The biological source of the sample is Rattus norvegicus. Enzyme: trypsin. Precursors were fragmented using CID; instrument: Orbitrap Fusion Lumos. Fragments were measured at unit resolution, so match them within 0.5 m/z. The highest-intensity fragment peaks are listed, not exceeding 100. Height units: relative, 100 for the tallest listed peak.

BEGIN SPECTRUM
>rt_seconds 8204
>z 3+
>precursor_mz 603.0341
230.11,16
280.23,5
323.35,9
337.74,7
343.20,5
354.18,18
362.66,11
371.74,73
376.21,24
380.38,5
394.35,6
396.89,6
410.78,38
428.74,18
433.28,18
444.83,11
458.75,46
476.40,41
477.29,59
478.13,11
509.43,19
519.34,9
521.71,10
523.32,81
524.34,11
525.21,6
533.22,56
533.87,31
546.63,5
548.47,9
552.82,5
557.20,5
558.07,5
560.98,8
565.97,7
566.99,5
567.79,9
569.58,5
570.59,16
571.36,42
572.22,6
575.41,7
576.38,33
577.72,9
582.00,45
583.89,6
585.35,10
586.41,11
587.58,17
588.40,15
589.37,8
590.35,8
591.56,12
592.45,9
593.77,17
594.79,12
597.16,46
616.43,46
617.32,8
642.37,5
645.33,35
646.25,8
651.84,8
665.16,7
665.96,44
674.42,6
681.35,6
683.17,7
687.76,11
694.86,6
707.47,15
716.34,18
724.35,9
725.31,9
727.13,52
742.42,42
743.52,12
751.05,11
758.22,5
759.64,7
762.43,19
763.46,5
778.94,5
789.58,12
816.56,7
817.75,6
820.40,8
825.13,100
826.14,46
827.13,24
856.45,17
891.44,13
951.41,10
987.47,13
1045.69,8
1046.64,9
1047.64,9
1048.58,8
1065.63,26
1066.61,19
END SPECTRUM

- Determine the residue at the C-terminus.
  Lysine, K.

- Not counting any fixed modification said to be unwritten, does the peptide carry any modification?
  Yes; a TMT 6/10/11-plex tag on the N-terminus, a TMT 6/10/11-plex tag on K1 and a TMT 6/10/11-plex tag on K9.

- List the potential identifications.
  [TMT6plex]-K[TMT6plex]SLEEWVTK[TMT6plex]
Confidence: 99%

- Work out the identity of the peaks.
  b2²⁺ (337.74), y1 (376.21), b3²⁺ (394.35), b4²⁺ (458.75), y2 (477.29), y2 iso1 (478.13), b5²⁺ (523.32), y7²⁺ (567.79), y3 (576.38), b1 (587.58), prec-H2O³⁺ (597.16), b6²⁺ (616.43), b7²⁺ (665.96), b2 (674.42), b8²⁺ (716.34), a3 (759.64), y4 (762.43), y4 iso1 (763.46), y5 (891.44), b5 (1045.69)

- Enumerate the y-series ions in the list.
  y1, y2, y3, y4, y5 and y7.

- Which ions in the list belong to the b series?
  b1, b2, b3, b4, b5, b6, b7 and b8.

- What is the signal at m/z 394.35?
  m/z 394.35 is labelled b3²⁺, which refers to the first 3 residues (KSL), charge 2+.

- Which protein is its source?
  Cytochrome P450 2D1 (Cyp2d1, P10633), residues 150 to 158; number of other genes with the same peptide: 2.